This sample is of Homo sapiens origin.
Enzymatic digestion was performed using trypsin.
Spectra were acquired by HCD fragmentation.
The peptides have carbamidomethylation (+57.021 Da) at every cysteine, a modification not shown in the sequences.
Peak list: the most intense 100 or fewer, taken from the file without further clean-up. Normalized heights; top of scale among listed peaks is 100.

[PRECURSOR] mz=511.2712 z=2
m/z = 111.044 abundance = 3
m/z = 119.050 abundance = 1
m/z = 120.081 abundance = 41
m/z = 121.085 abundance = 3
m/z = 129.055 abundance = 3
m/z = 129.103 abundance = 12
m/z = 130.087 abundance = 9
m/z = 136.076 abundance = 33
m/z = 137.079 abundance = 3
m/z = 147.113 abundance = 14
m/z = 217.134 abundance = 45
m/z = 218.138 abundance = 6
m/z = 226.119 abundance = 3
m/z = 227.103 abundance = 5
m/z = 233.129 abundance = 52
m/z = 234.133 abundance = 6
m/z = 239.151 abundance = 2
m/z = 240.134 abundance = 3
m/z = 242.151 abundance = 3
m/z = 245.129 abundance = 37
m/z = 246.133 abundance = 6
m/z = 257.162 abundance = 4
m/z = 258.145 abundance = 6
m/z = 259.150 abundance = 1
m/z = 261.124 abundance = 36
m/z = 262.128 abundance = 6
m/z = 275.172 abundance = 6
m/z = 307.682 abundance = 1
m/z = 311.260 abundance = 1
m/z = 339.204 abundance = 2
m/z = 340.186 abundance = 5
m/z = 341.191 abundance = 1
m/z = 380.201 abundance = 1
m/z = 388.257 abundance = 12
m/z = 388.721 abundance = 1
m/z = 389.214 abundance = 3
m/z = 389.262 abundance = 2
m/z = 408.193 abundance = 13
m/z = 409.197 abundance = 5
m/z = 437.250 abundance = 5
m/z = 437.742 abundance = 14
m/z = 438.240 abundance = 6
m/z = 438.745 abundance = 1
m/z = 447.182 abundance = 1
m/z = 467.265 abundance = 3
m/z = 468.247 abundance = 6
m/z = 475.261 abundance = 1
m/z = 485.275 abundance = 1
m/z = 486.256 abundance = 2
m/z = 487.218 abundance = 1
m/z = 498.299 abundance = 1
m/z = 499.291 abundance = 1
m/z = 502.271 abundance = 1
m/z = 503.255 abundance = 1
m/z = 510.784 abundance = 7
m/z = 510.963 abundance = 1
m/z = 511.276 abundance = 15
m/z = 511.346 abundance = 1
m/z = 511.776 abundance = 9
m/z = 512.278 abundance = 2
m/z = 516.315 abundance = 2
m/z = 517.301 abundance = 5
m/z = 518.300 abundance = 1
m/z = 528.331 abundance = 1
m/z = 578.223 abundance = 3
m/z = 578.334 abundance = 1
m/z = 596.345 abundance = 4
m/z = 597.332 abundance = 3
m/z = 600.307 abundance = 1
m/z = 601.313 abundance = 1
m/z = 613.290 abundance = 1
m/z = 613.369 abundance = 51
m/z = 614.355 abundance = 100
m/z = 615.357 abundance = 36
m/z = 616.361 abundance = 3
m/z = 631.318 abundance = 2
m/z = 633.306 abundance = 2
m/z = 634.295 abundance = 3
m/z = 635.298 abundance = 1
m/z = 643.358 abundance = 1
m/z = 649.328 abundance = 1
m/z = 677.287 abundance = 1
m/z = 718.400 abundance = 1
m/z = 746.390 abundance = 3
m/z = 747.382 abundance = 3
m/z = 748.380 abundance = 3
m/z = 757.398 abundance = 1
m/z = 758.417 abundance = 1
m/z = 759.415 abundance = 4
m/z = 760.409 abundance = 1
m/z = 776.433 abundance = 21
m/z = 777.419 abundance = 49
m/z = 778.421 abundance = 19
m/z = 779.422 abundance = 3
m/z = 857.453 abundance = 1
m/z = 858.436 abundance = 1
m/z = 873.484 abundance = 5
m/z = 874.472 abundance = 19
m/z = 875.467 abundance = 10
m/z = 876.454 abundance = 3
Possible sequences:
1. FPYPQ[+0.9840]IQK (prob. 0.99)
Mods: deamidation on Q5 | Theoretical neutral mass: 1020.5280 Da | Intensity explained: 80% | Species: Homo sapiens | Precursor neutral mass: 1020.528 Da
Fragment annotation:
147.11  y1+ +K
275.17  y2+ +Q
388.26  y3+ +I
517.30  y4+ +Q[+0.9840]
614.36  y5+ +P
307.68  y5++
777.42  y6+ +Y
389.21  y6++
874.47  y7+ +P
437.74  y7++
245.13  b2+ +FP
408.19  b3+ +Y
634.30  b5+ +PQ[+0.9840]
747.38  b6+ +I
129.10  y1-H2O+
130.09  y1-NH3+
257.16  y2-H2O+
258.15  y2-NH3+
499.29  y4-H2O+
597.33  y5-NH3+
857.45  y7-NH3+
217.13  a2+
380.20  a3+
502.27  prec-H2O++
511.28  prec++
227.10  internal PQ[+0.9840]
233.13  internal PY-CO
242.15  internal IQ
261.12  internal PY
468.25  internal PQ[+0.9840]IQ
487.22  internal PYPQ[+0.9840]
503.26  internal YPQ[+0.9840]I
600.31  internal PYPQ[+0.9840]I
120.08  F immonium
136.08  Y immonium
121.09  F immonium 13C
137.08  Y immonium 13C
218.14  a2+ 13C
234.13  internal PY-CO 13C
246.13  b2+ 13C
259.15  y2-NH3+ 13C
262.13  internal PY 13C
389.26  y3+ 13C
409.20  b3+ 13C
438.24  y7++ 13C
438.75  y7++ 13C2
511.78  prec++ 13C
512.28  prec++ 13C2
518.30  y4+ 13C
601.31  internal PYPQ[+0.9840]I 13C
615.36  y5+ 13C
616.36  y5+ 13C2
635.30  b5+ 13C
748.38  b6+ 13C
778.42  y6+ 13C
779.42  y6+ 13C2